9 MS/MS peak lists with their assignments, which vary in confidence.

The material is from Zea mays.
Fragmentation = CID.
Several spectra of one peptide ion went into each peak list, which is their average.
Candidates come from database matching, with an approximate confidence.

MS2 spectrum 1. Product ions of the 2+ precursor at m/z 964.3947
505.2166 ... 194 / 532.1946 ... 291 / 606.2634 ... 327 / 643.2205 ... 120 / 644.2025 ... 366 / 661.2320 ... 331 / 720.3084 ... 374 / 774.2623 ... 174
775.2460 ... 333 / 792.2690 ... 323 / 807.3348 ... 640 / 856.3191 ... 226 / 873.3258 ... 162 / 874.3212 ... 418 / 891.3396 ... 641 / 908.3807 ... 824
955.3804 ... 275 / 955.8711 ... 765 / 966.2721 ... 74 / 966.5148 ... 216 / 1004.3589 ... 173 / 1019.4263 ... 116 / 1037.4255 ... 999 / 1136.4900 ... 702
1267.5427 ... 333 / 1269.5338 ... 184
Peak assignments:
y4: 505.2166
y5: 606.2634
y6: 720.3084
y7: 807.3348
y8: 908.3807
y9: 1037.4255
y10: 1136.4900
y11: 1267.5427
b5: 532.1946
b6: 661.2320
b7: 792.2690
b8: 891.3396
b6-H2O: 643.2205
b6-NH3: 644.2025
b7-H2O: 774.2623
b7-NH3: 775.2460
b8-H2O: 873.3258
b8-NH3: 874.3212
prec-H2O^2: 955.3804
prec-NH3^2: 955.8711
Best candidate: STNNDEMVETSNTNDEK
Confidence: confident

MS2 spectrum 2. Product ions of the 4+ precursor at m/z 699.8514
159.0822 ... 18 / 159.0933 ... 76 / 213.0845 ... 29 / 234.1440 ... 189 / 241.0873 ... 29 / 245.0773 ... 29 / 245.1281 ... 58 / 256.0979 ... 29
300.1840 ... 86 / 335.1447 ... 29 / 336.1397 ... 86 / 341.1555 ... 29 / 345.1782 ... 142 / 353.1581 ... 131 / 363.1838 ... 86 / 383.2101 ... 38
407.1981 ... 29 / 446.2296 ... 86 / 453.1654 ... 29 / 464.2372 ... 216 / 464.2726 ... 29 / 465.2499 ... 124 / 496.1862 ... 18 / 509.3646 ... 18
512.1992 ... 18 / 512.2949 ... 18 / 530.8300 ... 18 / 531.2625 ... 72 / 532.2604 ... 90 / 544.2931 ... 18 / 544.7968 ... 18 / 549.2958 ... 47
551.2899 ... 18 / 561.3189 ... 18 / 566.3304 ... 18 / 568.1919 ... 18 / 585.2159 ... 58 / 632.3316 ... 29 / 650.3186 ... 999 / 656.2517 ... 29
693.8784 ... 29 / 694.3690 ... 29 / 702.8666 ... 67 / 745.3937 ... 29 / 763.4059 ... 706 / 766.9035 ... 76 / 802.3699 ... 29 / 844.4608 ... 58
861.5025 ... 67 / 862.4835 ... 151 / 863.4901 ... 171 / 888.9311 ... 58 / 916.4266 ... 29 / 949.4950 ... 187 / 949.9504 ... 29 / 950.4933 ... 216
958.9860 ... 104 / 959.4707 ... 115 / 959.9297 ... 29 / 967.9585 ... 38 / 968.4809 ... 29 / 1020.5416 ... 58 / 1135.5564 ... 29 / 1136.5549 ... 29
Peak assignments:
y2: 234.1440
y3: 363.1838
y4: 464.2372
y5: 650.3186
y6: 763.4059
y7: 862.4835
y8: 949.4950
y9: 1020.5416
y10: 1135.5564
y17^2: 968.4809
b3: 353.1581
b5: 549.2958
b8: 861.5025
b13^2: 702.8666
b14^2: 766.9035
b16^2: 888.9311
b18^2: 967.9585
y3-H2O: 345.1782
y4-H2O: 446.2296
y6-H2O: 745.3937
y17-NH3^2: 959.9297
b3-H2O: 335.1447
b3-NH3: 336.1397
b5-H2O: 531.2625
b5-NH3: 532.2604
b8-NH3: 844.4608
b10-H2O^2: 544.2931
b10-NH3^2: 544.7968
b13-H2O^2: 693.8784
b13-NH3^2: 694.3690
b18-H2O^2: 958.9860
b18-NH3^2: 959.4707
int. PD: 213.0845
int. ED: 245.0773
int. PF: 245.1281
int. PDQED: 585.2159
int. PDQEDA: 656.2517
imm. W: 159.0933
y8 M+1: 950.4933
y10 M+1: 1136.5549
Best candidate: QSHPVKLAPFSPDQEDASVLWTESK
Confidence: confident

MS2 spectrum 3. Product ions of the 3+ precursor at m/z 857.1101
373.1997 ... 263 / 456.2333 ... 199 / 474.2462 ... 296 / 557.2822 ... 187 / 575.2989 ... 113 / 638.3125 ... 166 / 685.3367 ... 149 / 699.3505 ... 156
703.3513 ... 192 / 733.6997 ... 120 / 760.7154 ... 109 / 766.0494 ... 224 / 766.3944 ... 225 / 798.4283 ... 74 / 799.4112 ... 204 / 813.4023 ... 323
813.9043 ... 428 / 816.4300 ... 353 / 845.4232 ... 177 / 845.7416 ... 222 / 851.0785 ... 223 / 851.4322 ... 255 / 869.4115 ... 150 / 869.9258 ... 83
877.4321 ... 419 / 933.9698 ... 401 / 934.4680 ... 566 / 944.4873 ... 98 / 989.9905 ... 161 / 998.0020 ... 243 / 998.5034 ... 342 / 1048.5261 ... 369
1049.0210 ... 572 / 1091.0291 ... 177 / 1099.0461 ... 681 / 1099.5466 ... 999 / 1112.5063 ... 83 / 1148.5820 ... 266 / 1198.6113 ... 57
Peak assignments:
y5: 638.3125
y9: 1112.5063
y14^2: 813.4023
y15^2: 877.4321
y16^2: 933.9698
y17^2: 998.0020
y18^2: 1048.5261
y19^2: 1099.0461
y20^2: 1148.5820
y20^3: 766.0494
b4: 373.1997
b5: 474.2462
b6: 575.2989
b7: 703.3513
b8: 816.4300
b9: 944.4873
b5-H2O: 456.2333
b6-H2O: 557.2822
b7-H2O: 685.3367
b8-H2O: 798.4283
b8-NH3: 799.4112
prec-H2O^3: 851.0785
prec-NH3^3: 851.4322
y20^3 M+1: 766.3944
y14^2 M+1: 813.9043
y16^2 M+1: 934.4680
y17^2 M+1: 998.5034
y18^2 M+1: 1049.0210
y19^2 M+1: 1099.5466
Best candidate: SSVVTTQIQPLGVFHHAEPEHQK
Confidence: probable

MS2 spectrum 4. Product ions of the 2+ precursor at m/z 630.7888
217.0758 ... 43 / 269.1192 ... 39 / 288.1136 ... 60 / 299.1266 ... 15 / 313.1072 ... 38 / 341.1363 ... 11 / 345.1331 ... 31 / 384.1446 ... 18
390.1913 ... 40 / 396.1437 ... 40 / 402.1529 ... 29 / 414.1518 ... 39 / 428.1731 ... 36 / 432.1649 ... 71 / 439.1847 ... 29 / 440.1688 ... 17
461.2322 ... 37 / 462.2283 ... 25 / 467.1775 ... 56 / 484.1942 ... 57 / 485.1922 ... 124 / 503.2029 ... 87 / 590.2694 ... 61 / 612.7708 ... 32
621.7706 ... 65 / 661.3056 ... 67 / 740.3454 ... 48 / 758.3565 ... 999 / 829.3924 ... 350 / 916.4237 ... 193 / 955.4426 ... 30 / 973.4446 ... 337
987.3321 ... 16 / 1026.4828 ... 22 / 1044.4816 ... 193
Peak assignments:
y4: 390.1913
y5: 461.2322
y6: 590.2694
y7: 661.3056
y8: 758.3565
y9: 829.3924
y10: 916.4237
y11: 973.4446
y12: 1044.4816
b2: 217.0758
b3: 288.1136
b4: 345.1331
b5: 432.1649
b6: 503.2029
y8-H2O: 740.3454
y11-H2O: 955.4426
b5-H2O: 414.1518
b6-H2O: 485.1922
prec-H2O^2: 621.7706
int. PAEAD: 484.1942
Best candidate: TDAGSAPAEADGAK
Confidence: confident

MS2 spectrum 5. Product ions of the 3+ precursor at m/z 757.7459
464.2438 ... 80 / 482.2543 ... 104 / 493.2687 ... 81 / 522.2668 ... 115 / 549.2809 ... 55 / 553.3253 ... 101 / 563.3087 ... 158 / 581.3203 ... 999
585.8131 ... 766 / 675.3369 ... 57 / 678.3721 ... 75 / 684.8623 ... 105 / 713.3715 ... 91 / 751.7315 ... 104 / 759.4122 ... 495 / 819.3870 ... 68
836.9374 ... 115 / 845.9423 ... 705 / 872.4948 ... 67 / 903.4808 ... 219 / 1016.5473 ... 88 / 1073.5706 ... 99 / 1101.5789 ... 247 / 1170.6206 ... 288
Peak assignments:
y5: 549.2809
y7: 759.4122
y8: 872.4948
y10: 1016.5473
y11: 1073.5706
y12: 1170.6206
y12^2: 585.8131
y14^2: 684.8623
y15^2: 713.3715
y18^2: 845.9423
b5: 482.2543
b6: 581.3203
b7: 678.3721
b10: 903.4808
b12: 1101.5789
y18-H2O^2: 836.9374
b5-H2O: 464.2438
b6-H2O: 563.3087
a6: 553.3253
prec-H2O^3: 751.7315
Best candidate: SPPSLVPPAGPTPGGSLPLSSIDK
Confidence: probable

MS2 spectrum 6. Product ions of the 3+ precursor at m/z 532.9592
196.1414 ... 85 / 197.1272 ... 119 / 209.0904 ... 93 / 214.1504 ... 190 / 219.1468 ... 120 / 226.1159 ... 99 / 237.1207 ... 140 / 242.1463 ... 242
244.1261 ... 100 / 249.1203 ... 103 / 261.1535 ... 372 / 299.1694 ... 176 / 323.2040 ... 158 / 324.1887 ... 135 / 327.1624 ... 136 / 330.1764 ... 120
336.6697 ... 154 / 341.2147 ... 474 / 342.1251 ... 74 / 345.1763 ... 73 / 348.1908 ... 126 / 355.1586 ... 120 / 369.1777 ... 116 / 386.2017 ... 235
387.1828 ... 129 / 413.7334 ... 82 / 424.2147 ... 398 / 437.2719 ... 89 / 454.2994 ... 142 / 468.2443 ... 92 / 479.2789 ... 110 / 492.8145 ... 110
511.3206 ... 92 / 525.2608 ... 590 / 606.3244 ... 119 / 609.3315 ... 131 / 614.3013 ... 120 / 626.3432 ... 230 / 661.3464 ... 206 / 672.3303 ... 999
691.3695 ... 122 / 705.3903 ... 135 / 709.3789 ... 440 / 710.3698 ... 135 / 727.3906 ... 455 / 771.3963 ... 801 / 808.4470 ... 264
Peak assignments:
y2: 261.1535
y3: 424.2147
y4: 525.2608
y5: 672.3303
y5^2: 336.6697
y6: 771.3963
y6^2: 386.2017
b2: 242.1463
b3: 341.2147
b4: 454.2994
b5: 511.3206
b6: 626.3432
b7: 727.3906
y2-NH3: 244.1261
b3-H2O: 323.2040
b3-NH3: 324.1887
b4-NH3: 437.2719
b7-H2O: 709.3789
b7-NH3: 710.3698
b8-H2O: 808.4470
a2: 214.1504
int. FT: 249.1203
int. VFT-H2O: 330.1764
int. VFT: 348.1908
int. IGDT: 387.1828
Best candidate: QIVIGDTVVFTYNK
Confidence: confident

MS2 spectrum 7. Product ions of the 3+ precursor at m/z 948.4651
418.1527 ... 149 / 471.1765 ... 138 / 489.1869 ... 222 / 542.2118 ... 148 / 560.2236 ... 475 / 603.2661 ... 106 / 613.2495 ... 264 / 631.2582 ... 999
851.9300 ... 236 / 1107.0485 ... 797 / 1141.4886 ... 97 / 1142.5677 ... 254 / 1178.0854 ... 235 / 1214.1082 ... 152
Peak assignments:
y15^2: 851.9300
y20^2: 1107.0485
y21^2: 1142.5677
y22^2: 1178.0854
b5: 418.1527
b6: 489.1869
b7: 560.2236
b8: 631.2582
b13: 1141.4886
b6-H2O: 471.1765
b7-H2O: 542.2118
b8-H2O: 613.2495
a8: 603.2661
Best candidate: SGSADAAAPNDAIPAVQEPHENTDKPLK
Confidence: possible

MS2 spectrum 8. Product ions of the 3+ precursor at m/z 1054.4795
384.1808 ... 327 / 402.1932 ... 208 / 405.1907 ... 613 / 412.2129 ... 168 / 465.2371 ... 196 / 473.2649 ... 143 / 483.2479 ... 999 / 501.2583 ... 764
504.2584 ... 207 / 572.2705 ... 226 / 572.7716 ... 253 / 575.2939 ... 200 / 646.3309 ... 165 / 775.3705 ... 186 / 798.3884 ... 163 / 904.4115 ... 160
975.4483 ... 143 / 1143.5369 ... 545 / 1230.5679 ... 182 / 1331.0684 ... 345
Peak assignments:
y3: 405.1907
y4: 504.2584
y5: 575.2939
y6: 646.3309
y7: 775.3705
y8: 904.4115
y9: 975.4483
y11: 1143.5369
y11^2: 572.2705
y12: 1230.5679
y27^2: 1331.0684
b5: 402.1932
b6: 501.2583
b9: 798.3884
b5-H2O: 384.1808
b6-H2O: 483.2479
a6: 473.2649
y11^2 M+1: 572.7716
Best candidate: SAAATVPAEGSAQEAEDSSATSPAAEEAAVKEE
Confidence: probable

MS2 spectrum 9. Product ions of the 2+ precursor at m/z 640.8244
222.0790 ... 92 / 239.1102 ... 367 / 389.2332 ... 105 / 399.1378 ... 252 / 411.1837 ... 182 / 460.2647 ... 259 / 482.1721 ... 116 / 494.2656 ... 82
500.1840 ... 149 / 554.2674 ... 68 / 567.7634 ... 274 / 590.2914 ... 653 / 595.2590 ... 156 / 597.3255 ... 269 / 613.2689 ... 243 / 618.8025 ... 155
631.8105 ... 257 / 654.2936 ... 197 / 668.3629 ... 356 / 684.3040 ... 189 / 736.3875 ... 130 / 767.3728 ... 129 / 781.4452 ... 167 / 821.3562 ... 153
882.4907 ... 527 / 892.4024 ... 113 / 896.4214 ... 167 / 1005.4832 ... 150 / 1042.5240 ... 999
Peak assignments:
y3: 389.2332
y4: 460.2647
y5: 597.3255
y6: 668.3629
y7: 781.4452
y8: 882.4907
y9: 1042.5240
y10^2: 590.2914
b2: 239.1102
b3: 399.1378
b4: 500.1840
b5: 613.2689
b6: 684.3040
b7: 821.3562
b7^2: 411.1837
b8: 892.4024
b9: 1005.4832
b10^2: 567.7634
b4-H2O: 482.1721
b5-H2O: 595.2590
prec-H2O^2: 631.8105
Best candidate: THC[+57.0215]TIAHALEK
Confidence: confident